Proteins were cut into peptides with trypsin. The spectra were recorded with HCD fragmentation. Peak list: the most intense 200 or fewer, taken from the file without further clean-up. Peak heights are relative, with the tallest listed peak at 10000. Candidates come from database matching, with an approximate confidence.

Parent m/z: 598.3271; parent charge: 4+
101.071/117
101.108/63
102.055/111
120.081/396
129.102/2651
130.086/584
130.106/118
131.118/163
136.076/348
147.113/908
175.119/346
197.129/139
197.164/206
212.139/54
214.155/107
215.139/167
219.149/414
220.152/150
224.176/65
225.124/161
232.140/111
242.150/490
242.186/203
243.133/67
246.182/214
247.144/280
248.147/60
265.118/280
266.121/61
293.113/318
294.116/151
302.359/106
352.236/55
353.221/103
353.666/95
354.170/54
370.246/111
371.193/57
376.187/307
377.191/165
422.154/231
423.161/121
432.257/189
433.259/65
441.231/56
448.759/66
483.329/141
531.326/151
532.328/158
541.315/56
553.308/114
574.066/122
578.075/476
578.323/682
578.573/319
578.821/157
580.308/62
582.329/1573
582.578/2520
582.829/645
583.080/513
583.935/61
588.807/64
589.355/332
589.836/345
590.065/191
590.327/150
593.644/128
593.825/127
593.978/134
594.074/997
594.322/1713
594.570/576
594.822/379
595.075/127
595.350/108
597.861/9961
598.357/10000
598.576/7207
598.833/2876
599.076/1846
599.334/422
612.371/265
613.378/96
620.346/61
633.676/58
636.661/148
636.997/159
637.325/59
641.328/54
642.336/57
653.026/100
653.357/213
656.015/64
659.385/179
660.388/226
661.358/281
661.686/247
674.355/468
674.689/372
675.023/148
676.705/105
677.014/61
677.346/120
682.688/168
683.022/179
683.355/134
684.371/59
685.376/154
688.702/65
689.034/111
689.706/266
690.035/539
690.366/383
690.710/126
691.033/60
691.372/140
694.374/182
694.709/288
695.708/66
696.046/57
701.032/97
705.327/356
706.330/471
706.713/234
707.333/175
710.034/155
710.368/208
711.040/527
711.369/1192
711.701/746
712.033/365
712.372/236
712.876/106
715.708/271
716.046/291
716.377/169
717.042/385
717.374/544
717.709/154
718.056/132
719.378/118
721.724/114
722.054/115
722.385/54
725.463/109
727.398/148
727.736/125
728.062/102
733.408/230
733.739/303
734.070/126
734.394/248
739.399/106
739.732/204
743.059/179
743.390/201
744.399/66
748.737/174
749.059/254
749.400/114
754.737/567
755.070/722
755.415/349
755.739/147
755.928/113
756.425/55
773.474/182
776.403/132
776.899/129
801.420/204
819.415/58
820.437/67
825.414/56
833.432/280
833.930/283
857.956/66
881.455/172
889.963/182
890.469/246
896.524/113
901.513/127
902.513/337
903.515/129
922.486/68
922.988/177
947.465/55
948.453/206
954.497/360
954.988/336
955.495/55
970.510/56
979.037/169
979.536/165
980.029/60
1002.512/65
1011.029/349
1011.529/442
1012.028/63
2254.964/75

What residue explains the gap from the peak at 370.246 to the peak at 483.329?
A residue mass of 113.084, that of leucine or isoleucine (L/I), matches the observed gap of 113.083.

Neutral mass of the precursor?
The m/z less the proton mass (1.00728), all multiplied by 4, is 2389.279 Da.

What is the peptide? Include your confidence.
KLQLELNQEREKFNQM(+15.99)VVK
Certainty: high, 99%

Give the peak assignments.
ion	m/z
Q immonium	101.07
a(1)	101.11
E immonium	102.06
F immonium	120.08
y(1)-H2O	129.10
y(1)-NH3	130.09
y(1)-H2O iso1	130.11
y(1)	147.11
b(2)-H2O	224.18
b(2)	242.19
y(2)	246.18
b(3)-H2O	352.24
b(3)-NH3	353.22
b(3)	370.25
internal QLE	371.19
y(7)++	441.23
b(4)	483.33
prec-CH4SO++++	582.33
prec-CH4SO++++ iso1	582.58
prec-CH4SO++++ iso2	582.83
prec-CH4SO++++ iso3	583.08
y(14)+++	593.64
prec-H2O++++	593.83
y(14)+++ iso1	593.98
prec-NH3++++	594.07
prec-NH3++++ iso1	594.32
prec-NH3++++ iso2	594.57
prec-NH3++++ iso3	594.82
b(5)-NH3	595.35
b(5)	612.37
b(5) iso1	613.38
y(5)	620.35
b(15)+++	633.68
y(15)+++	636.66
y(15)+++ iso1	637.00
y(15)+++ iso2	637.33
y(16)+++	674.36
y(16)+++ iso1	674.69
y(16)+++ iso2	675.02
b(16)+++	682.69
b(16)+++ iso1	683.02
b(16)+++ iso2	683.36
b(17)+++	715.71
b(17)+++ iso1	716.05
b(17)+++ iso2	716.38
y(17)+++	717.04
y(17)+++ iso1	717.37
y(17)+++ iso2	717.71
b(6)	725.46
y(6)	734.39
y(12)-CH4SO++	744.40
b(18)+++	748.74
y(18)+++	754.74
y(18)+++ iso1	755.07
b(12)++	755.42
y(12)++	776.40
y(12)++ iso1	776.90
y(13)-CH4SO++	801.42
b(13)-NH3++	820.44
y(13)++	833.43
y(13)++ iso1	833.93
y(7)	881.46
y(14)++	889.96
y(14)++ iso1	890.47
y(15)-CH4SO++	922.49
y(15)++	954.50
y(16)-CH4SO++	979.04
y(16)-CH4SO++ iso1	979.54
y(16)-CH4SO++ iso2	980.03
y(16)-NH3++	1002.51
y(16)++	1011.03
y(16)++ iso1	1011.53
y(16)++ iso2	1012.03

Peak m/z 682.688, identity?
m/z 682.688 represents b(16)+++, namely the first 16 residues (KLQLELNQEREKFNQM), charge 3+.

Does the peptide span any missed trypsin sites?
Yes; the enzyme missed 3, after K1, R10 and K12.

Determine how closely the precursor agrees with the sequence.
Referenced to the computed m/z of 598.3270, the error is +0.2 ppm.

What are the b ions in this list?
b2, b3, b4, b5, b6, b12, b15, b16, b17 and b18.